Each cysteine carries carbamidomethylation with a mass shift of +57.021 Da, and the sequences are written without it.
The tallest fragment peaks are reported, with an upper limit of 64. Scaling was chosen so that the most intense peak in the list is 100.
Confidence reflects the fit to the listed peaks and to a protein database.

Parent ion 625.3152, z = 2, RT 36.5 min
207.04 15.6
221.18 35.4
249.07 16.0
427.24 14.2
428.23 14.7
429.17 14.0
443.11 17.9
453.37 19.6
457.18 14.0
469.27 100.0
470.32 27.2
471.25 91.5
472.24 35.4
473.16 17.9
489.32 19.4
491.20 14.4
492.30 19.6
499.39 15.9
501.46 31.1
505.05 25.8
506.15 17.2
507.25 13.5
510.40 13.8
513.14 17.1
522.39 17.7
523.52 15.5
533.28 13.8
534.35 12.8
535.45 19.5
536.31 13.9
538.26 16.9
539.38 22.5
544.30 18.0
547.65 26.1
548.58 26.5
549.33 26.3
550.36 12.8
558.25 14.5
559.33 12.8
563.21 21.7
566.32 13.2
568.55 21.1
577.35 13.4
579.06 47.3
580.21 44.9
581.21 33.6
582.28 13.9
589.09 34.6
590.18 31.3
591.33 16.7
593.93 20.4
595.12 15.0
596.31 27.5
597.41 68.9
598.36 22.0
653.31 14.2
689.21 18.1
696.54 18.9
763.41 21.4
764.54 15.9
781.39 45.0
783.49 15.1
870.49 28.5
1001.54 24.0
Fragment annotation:
- 469.27: y4
- 597.41: y5
- 696.54: y6
- 783.49: y7
- 870.49: y8
- 1001.54: y9
- 501.46: y9++
- 249.07: b2
- 653.31: b6
- 781.39: b7
- 763.41: b7-H2O
- 221.18: a2
- 470.32: y4 M+1
- 598.36: y5 M+1
Putative peptide: TFMSSVQPPQK (0.99)
Mods: none | Calculated mass: 1248.6173 Da | Mass error: -1.1 ppm | Cleavages seen: 6 of 10 | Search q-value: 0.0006 | Taxon: Trypanosoma cruzi | Precursor neutral mass: 1248.616 Da | Order taken from the database: T1-F2, P8-K11

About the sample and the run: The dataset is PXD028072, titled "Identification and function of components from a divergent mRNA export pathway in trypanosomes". The sample was sourced from Trypanosoma cruzi Dm28c. Experimental condition: strain: Dm28c; genotype: wild type. Digestion: trypsin. Acquired on LTQ Orbitrap XL ETD. Fragment masses are of low resolution, good to about 0.5 m/z.